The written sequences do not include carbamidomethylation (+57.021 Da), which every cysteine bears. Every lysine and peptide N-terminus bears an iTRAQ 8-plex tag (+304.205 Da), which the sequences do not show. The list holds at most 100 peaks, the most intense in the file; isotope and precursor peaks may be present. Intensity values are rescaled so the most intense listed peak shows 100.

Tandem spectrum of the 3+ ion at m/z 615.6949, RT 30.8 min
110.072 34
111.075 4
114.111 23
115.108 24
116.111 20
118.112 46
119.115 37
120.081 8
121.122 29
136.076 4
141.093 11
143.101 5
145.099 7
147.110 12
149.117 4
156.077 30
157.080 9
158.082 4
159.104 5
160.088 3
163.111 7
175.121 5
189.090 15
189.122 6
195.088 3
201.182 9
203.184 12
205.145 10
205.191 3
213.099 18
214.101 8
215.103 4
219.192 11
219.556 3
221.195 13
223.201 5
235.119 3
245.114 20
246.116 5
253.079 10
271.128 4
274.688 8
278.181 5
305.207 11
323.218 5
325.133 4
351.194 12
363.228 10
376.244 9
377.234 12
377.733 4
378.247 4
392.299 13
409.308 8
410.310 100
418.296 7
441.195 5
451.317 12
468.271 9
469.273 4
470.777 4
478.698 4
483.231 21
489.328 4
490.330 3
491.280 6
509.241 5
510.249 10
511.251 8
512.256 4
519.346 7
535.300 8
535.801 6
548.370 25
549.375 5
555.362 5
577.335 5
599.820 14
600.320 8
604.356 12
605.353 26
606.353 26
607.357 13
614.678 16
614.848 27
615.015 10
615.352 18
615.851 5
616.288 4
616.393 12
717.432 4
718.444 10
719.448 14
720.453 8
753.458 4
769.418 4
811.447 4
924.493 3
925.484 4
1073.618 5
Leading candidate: LHLGSQEEVPK
How sure: secure, 99%
Modifications: only the fixed ones; Elemental formula: C68[13C]14H137N21[15N]2O24; Stretches of unproven order: L3-Q6
Fragment assignments: [(451.317, "y1"), (548.370, "y2"), (274.688, "y2^2+"), (418.296, "b1"), (278.181, "b2^2+"), (470.777, "b6^2+"), (535.300, "b7^2+"), (599.820, "b8^2+"), (110.072, "imm(H)"), (114.111, "reporter"), (115.108, "reporter"), (116.111, "reporter"), (118.112, "reporter"), (119.115, "reporter"), (121.122, "reporter"), (111.075, "imm(H) 13C"), (535.801, "b7^2+ 13C"), (549.375, "y2 13C"), (600.320, "b8^2+ 13C")]

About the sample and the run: The sample was prepared from Penaeus vannamei. The sample: material: hepatopancreas; treatment: white spot syndrome virus infection; time: 12 h post infection. Digested with trypsin. MS instrument: Q Exactive HF.